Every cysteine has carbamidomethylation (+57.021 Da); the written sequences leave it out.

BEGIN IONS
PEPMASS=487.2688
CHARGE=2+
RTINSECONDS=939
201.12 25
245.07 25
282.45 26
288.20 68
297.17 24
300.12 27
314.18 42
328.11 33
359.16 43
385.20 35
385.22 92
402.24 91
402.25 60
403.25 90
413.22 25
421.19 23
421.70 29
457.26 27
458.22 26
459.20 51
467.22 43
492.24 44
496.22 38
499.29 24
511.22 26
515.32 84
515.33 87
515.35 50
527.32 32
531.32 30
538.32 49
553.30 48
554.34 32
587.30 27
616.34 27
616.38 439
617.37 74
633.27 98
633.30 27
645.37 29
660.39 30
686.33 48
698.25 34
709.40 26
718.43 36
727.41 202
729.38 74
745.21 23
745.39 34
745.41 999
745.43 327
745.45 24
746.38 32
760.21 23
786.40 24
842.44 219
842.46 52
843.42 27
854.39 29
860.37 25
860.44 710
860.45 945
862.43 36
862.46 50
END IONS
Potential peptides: {"IDETLNLR": "very strong, 99%"}
PTMs: none; Elemental formula: C41H72N12O15; Intensity explained: 54%; Cleavages seen: 6 of 7; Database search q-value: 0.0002; From protein: TonB-dependent receptor (CC_0028, Q9AC38); Protein positions: 398-405; Species: Caulobacter vibrioides; Measured neutral mass: 972.523 Da
Assigned peaks: 288.20 = y2; 402.24 = y3; 515.33 = y4; 616.38 = y5; 745.41 = y6; 860.45 = y7; 459.20 = b4; 686.33 = b6; 385.22 = y3-NH3; 727.41 = y6-H2O; 842.44 = y7-H2O; 843.42 = y7-NH3; 201.12 = a2; 245.07 = internal DE; 458.22 = internal ETLN

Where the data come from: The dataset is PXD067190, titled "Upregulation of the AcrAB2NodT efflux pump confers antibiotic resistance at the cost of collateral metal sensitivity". The sample originates from Caulobacter vibrioides. Protein cleavage by trypsin. The measurements were made on timsTOF Pro.